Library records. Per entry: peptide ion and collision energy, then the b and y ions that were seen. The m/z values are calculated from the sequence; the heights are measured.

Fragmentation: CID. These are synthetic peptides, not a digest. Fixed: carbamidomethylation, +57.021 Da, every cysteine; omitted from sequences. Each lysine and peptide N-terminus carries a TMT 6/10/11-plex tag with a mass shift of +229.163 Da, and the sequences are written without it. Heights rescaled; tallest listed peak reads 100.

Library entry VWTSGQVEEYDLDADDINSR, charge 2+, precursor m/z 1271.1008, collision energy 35
* 1018.480 -> 100 <y9>
* 790.369 -> 97 <y7>
* 1523.722 -> 90 <b11>
* 1751.833 -> 81 <b13>
* 604.305 -> 58 <y5>
* 489.278 -> 47 <y4>
* 1116.589 -> 42 <b8>
* 1937.897 -> 39 <b15>
* 1245.631 -> 38 <b9>
* 888.478 -> 37 <b6>
* 987.546 -> 27 <b7>
* 1296.570 -> 27 <y11>
* 1425.613 -> 27 <y12>
* 1554.655 -> 27 <y13>
* 1133.507 -> 24 <y10>
* 1408.695 -> 24 <b10>
* 1653.724 -> 19 <y14>
* 616.366 -> 17 <b3>
* 905.396 -> 17 <y8>
* 1838.804 -> 16 <y16>
* 1925.836 -> 16 <y17>
* 1636.806 -> 15 <b12>
* 515.318 -> 12 <b2>
* 703.398 -> 11 <b4>
* 1106.985 -> 10 <y19²⁺>
* 760.419 -> 9 <b5>
* 1822.870 -> 7 <b14>
* 719.332 -> 6 <y6>
* 777.831 -> 6 <y13²⁺>
* 376.194 -> 5 <y3>
* 1781.782 -> 4 <y15>
* 891.395 -> 2 <y15²⁺>
* 919.906 -> 2 <y16²⁺>
* 963.422 -> 2 <y17²⁺>
* 1013.945 -> 2 <y18²⁺>
* 567.257 -> 1 <y10²⁺>
* 713.310 -> 1 <y12²⁺>

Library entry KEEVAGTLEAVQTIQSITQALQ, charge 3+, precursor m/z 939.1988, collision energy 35
* 793.464 -> 100 <b11²⁺>
* 908.017 -> 49 <b13²⁺>
* 1028.588 -> 47 <b15²⁺>
* 1278.718 -> 47 <b20²⁺>
* 743.930 -> 41 <b10²⁺>
* 964.559 -> 41 <b14²⁺>
* 888.479 -> 37 <y8>
* 1128.646 -> 37 <b17²⁺>
* 1243.199 -> 37 <b19²⁺>
* 857.493 -> 35 <b12²⁺>
* 708.411 -> 31 <b9²⁺>
* 1335.260 -> 29 <b21²⁺>
* 1230.669 -> 24 <y11>
* 760.420 -> 20 <y7>
* 560.304 -> 12 <y5>
* 643.890 -> 12 <b8²⁺>
* 1072.640 -> 12 <b6>
* 1179.170 -> 12 <b18²⁺>
* 1001.563 -> 10 <y9>
* 1102.610 -> 10 <y10>
* 587.428 -> 8 <b1>
* 845.513 -> 8 <b3>
* 1072.104 -> 8 <b16²⁺>
* 1286.772 -> 8 <b8>
* 1329.737 -> 8 <y12>
* 331.198 -> 4 <y3>
* 423.260 -> 4 <b3²⁺>
* 472.794 -> 4 <b4²⁺>
* 508.313 -> 4 <b5²⁺>
* 673.388 -> 4 <y6>
* 716.471 -> 4 <b2>
* 1015.619 -> 4 <b5>
* 459.256 -> 2 <y4>
* 944.582 -> 2 <b4>
* 1173.688 -> 2 <b7>
* 1400.774 -> 2 <y13>
* 1486.852 -> 2 <b10>
* 1529.817 -> 2 <y14>

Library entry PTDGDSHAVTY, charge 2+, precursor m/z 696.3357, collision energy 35
* 505.741 -> 100 <b8²⁺>
* 555.275 -> 91 <b9²⁺>
* 470.222 -> 39 <b7²⁺>
* 605.799 -> 23 <b10²⁺>
* 715.346 -> 19 <b5>
* 543.298 -> 10 <b3>
* 802.378 -> 9 <b6>
* 677.325 -> 6 <y6>
* 939.437 -> 6 <b7>
* 1010.474 -> 5 <b8>
* 849.374 -> 4 <y8>
* 283.129 -> 2 <y2>
* 1109.542 -> 2 <b9>
* 590.293 -> 1 <y5>

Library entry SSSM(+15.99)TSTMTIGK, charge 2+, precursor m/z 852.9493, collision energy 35
* 433.297 -> 100 <y2>
* 647.429 -> 54 <y4>
* 966.549 -> 51 <y7>
* 546.381 -> 45 <y3>
* 778.469 -> 31 <y5>
* 1067.597 -> 30 <y8>
* 376.276 -> 28 <y1>
* 879.517 -> 24 <y6>
* 1058.470 -> 23 <b8>
* 1272.601 -> 23 <b10>
* 1159.517 -> 20 <b9>
* 739.349 -> 18 <b5>
* 491.266 -> 16 <b3>
* 826.381 -> 16 <b6>
* 1388.696 -> 14 <y11>
* 638.302 -> 13 <b4>
* 927.429 -> 12 <b7>
* 404.234 -> 10 <b2>
* 1329.623 -> 10 <b11>
* 317.202 -> 9 <b1>
* 1301.664 -> 9 <y10>
* 1214.632 -> 6 <y9>
* 607.820 -> 1 <y9²⁺>

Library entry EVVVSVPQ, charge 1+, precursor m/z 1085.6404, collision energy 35
* 842.518 -> 100 <b6>
* 743.450 -> 27 <b5>
* 656.418 -> 20 <b4>
* 557.350 -> 11 <b3>
* 458.281 -> 5 <b2>
* 359.213 -> 2 <b1>
* 939.571 -> 2 <b7>